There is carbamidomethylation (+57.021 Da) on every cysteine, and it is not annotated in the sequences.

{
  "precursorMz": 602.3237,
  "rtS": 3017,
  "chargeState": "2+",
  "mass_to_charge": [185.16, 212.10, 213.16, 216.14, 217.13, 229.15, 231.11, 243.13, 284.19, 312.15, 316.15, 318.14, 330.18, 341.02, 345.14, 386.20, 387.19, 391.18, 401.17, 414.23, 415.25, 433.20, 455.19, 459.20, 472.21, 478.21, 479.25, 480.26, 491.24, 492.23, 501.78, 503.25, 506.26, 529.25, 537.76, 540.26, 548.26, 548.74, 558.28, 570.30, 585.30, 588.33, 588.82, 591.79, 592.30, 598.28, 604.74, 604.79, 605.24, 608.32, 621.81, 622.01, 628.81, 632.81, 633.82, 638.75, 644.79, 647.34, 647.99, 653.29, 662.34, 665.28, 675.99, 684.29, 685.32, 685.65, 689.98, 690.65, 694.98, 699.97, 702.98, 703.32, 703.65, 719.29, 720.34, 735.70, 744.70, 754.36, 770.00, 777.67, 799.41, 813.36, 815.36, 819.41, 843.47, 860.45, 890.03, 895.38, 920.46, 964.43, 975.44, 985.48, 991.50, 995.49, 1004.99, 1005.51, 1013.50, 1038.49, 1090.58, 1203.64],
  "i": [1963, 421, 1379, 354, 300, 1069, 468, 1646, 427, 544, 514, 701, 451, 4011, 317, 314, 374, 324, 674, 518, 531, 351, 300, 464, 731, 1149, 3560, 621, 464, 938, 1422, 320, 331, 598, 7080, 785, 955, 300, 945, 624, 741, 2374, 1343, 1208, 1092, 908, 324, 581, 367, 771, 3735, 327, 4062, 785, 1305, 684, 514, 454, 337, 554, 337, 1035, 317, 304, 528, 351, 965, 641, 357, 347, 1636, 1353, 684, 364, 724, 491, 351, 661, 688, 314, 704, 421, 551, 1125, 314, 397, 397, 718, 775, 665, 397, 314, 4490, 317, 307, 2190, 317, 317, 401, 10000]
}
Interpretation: IVASLDITDEK (confidence 90%)
Modifications: none; Formula: C52H90N12O20; Calculated monoisotopic mass: 1202.6394 Da; Precursor mass error: -5.5 ppm; Explained intensity: 13%; Bond coverage: 6 of 10; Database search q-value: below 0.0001
Identified fragments: {"a2": 185.16, "b2": 213.16, "b3": 284.19, "y3": 391.18, "y4": 492.23, "y6-NH3": 703.32, "y6": 720.34, "y8": 920.46, "y9": 991.50, "y10": 1090.58}

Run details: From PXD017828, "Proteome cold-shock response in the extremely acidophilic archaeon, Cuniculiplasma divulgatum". Species sampled: Cuniculiplasma divulgatum. Cells bead-beaten in ammonium bicarbonate with protease inhibitors; RapiGest denaturation, DTT/iodoacetamide, overnight trypsin digestion; glycophosphorylase B standard spiked; nanoACQUITY UPLC with SYNAPT G2-Si label-free quantification. Experimental condition: strain: S5 (JCM 30642T); material: cells; medium: modified DSMZ medium 88. The peptides result from digestion with trypsin.